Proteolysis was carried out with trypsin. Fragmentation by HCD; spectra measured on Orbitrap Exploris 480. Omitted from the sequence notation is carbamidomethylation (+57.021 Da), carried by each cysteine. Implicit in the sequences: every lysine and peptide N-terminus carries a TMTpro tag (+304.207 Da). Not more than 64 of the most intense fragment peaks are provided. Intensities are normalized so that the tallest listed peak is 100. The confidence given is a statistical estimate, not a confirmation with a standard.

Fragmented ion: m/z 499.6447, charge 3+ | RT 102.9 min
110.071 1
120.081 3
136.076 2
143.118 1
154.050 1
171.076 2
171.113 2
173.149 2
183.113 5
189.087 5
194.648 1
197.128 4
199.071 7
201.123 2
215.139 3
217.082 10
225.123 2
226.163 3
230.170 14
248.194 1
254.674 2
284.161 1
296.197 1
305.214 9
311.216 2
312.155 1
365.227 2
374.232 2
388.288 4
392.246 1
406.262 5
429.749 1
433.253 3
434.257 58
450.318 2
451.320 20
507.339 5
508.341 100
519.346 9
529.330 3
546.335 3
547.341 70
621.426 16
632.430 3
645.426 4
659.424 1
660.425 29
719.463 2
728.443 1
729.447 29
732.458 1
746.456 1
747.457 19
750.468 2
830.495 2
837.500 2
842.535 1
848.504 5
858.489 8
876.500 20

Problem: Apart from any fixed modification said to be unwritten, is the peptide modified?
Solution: None.

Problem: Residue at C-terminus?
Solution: Lysine, written K.

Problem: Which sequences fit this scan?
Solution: EILSELGK [very strong, 99%]

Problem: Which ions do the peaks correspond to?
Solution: int LG-28 143.118 | int LG 171.113 | int LS-18 183.113 | int SE-28 189.087 | int SE-18 199.071 | int LS 201.123 | int SE 217.082 | y1^2+ 226.163 | y2^2+ 254.674 | whole tag 305.214 | y3^2+ 311.216 | a1 406.262 | b1 434.257 | y1 451.320 | y2 508.341 | a2 519.346 | b2-18 529.330 | b2 547.341 | y3 621.426 | a3 632.430 | b3 660.425 | a4 719.463 | b4-18 729.447 | y4-18 732.458 | b4 747.457 | y4 750.468 | y5 837.500 | a5 848.504 | b5-18 858.489 | b5 876.500

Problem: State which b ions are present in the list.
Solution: b1, b2, b3, b4 and b5.

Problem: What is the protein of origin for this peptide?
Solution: Stalled ribosome sensor GCN1 (GCN1, Q92616), residues 28 to 35.

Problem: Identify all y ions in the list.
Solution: y1, y2, y3, y4 and y5.

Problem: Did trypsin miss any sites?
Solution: No, none.